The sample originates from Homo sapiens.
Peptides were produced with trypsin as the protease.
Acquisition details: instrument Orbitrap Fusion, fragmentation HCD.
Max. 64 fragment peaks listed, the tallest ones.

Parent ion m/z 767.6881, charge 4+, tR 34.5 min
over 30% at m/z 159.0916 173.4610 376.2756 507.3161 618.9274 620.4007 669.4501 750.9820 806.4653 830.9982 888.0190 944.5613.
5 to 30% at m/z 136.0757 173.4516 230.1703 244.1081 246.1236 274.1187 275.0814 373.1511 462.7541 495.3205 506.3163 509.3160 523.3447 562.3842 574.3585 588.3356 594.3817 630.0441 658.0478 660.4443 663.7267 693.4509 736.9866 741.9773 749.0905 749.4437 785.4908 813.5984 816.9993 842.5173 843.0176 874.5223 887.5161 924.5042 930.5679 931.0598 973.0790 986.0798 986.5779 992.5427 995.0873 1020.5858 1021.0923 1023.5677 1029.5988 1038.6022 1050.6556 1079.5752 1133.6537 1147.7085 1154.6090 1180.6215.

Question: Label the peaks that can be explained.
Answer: 136.0757 -> imm Y, 159.0916 -> imm W, 230.1703 -> tag ion, 244.1081 -> int. WG, 246.1236 -> int. SW-CO, 274.1187 -> int. SW, 275.0814 -> int. C[Carbamidomethyl]N, 373.1511 -> int. WGE, 376.2756 -> y1, 507.3161 -> y2, 562.3842 -> b7++, 618.9274 -> b8++, 620.4007 -> y3, 660.4443 -> b9-H2O++, 669.4501 -> b9++, 741.9773 -> b10-H2O++, 749.4437 -> y4, 750.9820 -> b10++, 806.4653 -> y5, 813.5984 -> b3, 830.9982 -> b11++, 888.0190 -> b12++, 944.5613 -> b13++, 986.0798 -> b14-H2O++, 986.5779 -> b14-NH3++, 992.5427 -> y6, 995.0873 -> b14++, 1029.5988 -> b15-H2O++, 1038.6022 -> b15++, 1079.5752 -> y7, 1180.6215 -> y8

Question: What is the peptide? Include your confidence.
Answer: [TMT6plex]-LLK[TMT6plex]PGGVLTYC[Carbamidomethyl]NLTSWGELMK[TMT6plex] (99%)

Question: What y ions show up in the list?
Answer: y1, y2, y3, y4, y5, y6, y7 and y8.

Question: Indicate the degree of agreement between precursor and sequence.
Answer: That is an error of +0.5 ppm, since the calculated m/z is 767.6877.